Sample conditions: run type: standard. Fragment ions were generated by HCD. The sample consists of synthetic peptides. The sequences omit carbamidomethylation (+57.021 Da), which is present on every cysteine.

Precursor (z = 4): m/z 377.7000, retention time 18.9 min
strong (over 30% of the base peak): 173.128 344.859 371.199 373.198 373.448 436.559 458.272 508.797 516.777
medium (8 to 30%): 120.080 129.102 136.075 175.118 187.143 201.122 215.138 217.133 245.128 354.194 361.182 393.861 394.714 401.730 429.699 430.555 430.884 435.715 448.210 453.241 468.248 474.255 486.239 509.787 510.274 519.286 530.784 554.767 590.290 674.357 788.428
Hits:
  SLKAHLCLHSGER	confident
Molecular formula: C63H106N22O19S | Matched intensity: 48%
Explained peaks:
y(1): 175.12
y(3): 361.18
y(4): 448.21
y(7)++: 429.70
y(8)++: 486.24
y(9)++: 554.77
y(10)++: 590.29
y(10)+++: 393.86
y(11)+++: 436.56
y(12)+++: 474.26
b(2): 201.12
b(9)++: 530.78
b(9)+++: 354.19
a(2): 173.13
precursor-H2O++++: 373.20
precursor-NH3++++: 373.45